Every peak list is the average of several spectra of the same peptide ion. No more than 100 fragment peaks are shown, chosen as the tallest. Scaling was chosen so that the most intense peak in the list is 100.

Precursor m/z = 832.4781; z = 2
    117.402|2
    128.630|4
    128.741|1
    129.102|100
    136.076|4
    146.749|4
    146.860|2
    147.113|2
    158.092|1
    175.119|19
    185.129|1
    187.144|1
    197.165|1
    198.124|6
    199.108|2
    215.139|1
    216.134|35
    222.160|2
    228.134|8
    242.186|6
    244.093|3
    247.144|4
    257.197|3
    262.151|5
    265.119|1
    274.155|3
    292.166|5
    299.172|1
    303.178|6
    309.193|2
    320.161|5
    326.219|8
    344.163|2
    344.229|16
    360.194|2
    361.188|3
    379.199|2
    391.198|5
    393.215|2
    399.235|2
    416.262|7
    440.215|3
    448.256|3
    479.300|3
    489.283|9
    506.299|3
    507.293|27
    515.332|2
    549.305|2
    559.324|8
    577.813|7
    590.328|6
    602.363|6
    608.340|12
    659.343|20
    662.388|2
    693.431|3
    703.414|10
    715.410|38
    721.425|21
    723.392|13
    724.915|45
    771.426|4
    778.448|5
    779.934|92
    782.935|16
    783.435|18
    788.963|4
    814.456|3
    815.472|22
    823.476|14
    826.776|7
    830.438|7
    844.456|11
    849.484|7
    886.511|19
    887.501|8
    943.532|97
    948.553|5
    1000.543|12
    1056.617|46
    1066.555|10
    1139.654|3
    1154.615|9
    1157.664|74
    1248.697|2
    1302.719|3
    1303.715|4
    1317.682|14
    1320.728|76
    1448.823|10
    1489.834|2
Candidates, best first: {"SKKYTLGAVNSVIQR": "high, 99%"}
Modified residues: none | Formula: C73H126N22O22 | Calculated mass: 1662.9417 Da | Explained intensity: 59% | Source protein: Cystathionine beta-lyase MetC (metC, P06721) | Protein positions: 16-30 | Organism: Escherichia coli | Residues whose order the peaks leave open: none
Ions assigned:
y1 175.12
y2 303.18
y3 416.26
y4 515.33
y5 602.36
y7 815.47
y8 886.51
y9 943.53
y10 1056.62
y11 1157.66
y12 1320.73
y13 1448.82
y13++ 724.92
y14++ 788.96
b2 216.13
b3 344.23
b4 507.29
b5 608.34
b6 721.43
b7 778.45
b8 849.48
b9 948.55
b12 1248.70
b14 1489.83
y1-NH3 158.09
y3-NH3 399.24
y11-H2O 1139.65
y12-H2O 1302.72
b2-H2O 198.12
b2-NH3 199.11
b3-H2O 326.22
b4-H2O 489.28
b5-H2O 590.33
b6-H2O 703.41
a4 479.30
a6 693.43
precursor-H2O++ 823.48
internal TL-CO 187.14
internal TL 215.14
internal GAV 228.13
internal KK 257.20
internal YT 265.12
internal KY 292.17
internal KYT 393.22
internal KYTL 506.30
imm(Y) 136.08
y8 isotope 887.50
y12-H2O isotope 1303.72

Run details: Sample: Escherichia coli. MS/MS fragmentation: HCD.